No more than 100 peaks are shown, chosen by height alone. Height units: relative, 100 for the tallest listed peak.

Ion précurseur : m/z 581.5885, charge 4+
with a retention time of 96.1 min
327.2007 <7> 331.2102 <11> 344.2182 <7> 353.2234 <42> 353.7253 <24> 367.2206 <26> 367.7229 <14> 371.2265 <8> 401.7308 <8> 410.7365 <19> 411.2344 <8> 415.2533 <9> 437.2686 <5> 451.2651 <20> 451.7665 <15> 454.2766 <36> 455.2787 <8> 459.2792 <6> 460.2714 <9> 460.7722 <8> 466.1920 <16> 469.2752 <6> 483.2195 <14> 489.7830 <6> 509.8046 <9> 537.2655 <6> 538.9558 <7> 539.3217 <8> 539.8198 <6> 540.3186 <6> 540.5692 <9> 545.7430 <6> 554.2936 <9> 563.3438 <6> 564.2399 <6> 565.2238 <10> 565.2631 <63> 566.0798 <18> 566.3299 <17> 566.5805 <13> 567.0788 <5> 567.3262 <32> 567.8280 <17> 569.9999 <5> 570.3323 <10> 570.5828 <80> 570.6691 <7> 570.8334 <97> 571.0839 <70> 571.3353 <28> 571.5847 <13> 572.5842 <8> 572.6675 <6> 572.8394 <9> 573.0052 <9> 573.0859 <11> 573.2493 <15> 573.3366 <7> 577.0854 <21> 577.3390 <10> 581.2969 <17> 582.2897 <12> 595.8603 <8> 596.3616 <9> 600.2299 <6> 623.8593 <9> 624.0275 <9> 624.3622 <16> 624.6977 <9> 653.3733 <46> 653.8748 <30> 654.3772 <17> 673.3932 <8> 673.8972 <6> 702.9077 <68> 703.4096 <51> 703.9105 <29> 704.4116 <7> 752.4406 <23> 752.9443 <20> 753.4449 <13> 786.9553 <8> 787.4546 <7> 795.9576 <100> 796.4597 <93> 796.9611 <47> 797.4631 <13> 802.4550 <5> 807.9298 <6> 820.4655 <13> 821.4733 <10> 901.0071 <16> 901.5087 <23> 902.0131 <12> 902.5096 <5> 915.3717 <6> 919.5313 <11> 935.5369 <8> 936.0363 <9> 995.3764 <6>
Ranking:
1) RVPTPT[Dehydrated]VSVVDLVVQVEKKTF	0.85
Modified residues: dehydration on T6 | Chemical formula: C107H179N27O30 | Explained intensity: 55% | Cleavages seen: 10 of 20 | Protein match: Glyceraldehyde-3-phosphate dehydrogenase A, chloroplastic (GAPA, P50362) | Residues: 271-291 | Residues whose order the peaks leave open: R1-T4, P5-V7, V14-Q15, V16-E17, K18-F21
Ion assignments:
795.9576,y14^2+
796.4597,y14^2+ isotope
702.9077,y12^2+
703.4096,y12^2+ isotope
796.9611,y14^2+ 2nd isotope
653.3733,y11^2+
454.2766,b4
653.8748,y11^2+ isotope
703.9105,y12^2+ 2nd isotope
367.2206,b7^2+
901.5087,b17^2+ isotope
752.4406,y13^2+
577.0854,prec-H2O^4+
451.2651,b9-H2O^2+
752.9443,y13^2+ isotope
410.7365,b8^2+
654.3772,y11^2+ 2nd isotope
901.0071,b17^2+
624.3622,y17^3+ isotope
451.7665,b9-H2O^2+ isotope
367.7229,b7^2+ isotope
797.4631,y14^2+ 3rd isotope
820.4655,b8
753.4449,y13^2+ 2nd isotope
902.0131,b17^2+ 2nd isotope
919.5313,b9
577.3390,prec-H2O^4+ isotope
821.4733,b8 isotope
509.8046,b10^2+
624.0275,y17^3+
623.8593,b12^2+
936.0363,y17^2+ isotope
624.6977,y17^3+ 2nd isotope
596.3616,y10^2+ isotope
460.2714,b9^2+
401.7308,b8-H2O^2+
455.2787,b4 isotope
411.2344,b8^2+ isotope
595.8603,y10^2+
673.3932,b13^2+
539.3217,y9^2+
786.9553,b15^2+
935.5369,y17^2+
460.7722,b9^2+ isotope
704.4116,y12^2+ 3rd isotope
787.4546,b15^2+ isotope
327.2007,int VVQ
489.7830,y8^2+
673.8972,b13^2+ isotope
540.3186,y9^2+ 2nd isotope
539.8198,y9^2+ isotope
902.5096,b17^2+ 3rd isotope
802.4550,b8-H2O

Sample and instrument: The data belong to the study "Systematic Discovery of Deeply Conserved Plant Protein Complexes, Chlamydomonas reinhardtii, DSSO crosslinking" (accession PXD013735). The sample was taken from Chlamydomonas reinhardtii. Experimental condition: run type: fraction series; strain: UTEX 90; material: whole-cell native extract; treatment: DSSO crosslinking (0.5 mM, 1 hour); extract: size exclusion chromatography fraction of native extract; fraction: SEC fraction 19. Peptides were produced with chymotrypsin as the protease. Instrument: Orbitrap Fusion Lumos; fragmentation: CID.